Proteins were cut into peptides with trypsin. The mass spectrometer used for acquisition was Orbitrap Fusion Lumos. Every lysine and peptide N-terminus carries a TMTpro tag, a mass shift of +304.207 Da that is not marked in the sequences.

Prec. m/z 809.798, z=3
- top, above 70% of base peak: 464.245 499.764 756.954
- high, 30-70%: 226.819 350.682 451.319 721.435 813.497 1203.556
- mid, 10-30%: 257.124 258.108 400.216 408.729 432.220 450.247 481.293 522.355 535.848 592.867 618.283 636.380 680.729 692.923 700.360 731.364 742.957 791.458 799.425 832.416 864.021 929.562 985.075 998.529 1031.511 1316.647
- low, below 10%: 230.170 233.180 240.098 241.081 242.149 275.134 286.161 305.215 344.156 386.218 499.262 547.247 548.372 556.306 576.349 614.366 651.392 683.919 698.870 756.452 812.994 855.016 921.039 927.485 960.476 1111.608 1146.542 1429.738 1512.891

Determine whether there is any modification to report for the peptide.
No modification to report.

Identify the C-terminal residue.
The residue is glutamine (Q).

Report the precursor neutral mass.
Taking the proton mass 1.00728 off the m/z and then multiplying by 3 gives 2426.372 Da.

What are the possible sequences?
KGYINSLGALTGGQALQQ
Match probability: 99%

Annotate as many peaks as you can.
242.149: int LGA | 257.124: y2-H2O | 258.108: y2-NH3 | 275.134: y2 | 305.215: cleaved tag | 344.156: int TGGQ | 535.848: b4++ | 592.867: b5++ | 636.380: b6++ | 683.919: b7-H2O++ | 692.923: b7++ | 721.435: b8++ | 756.954: b9++ | 813.497: b10++ | 855.016: b11-H2O++ | 864.021: b11++ | 921.039: b13++ | 985.075: b14++ | 1512.891: b9

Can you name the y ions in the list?
y2.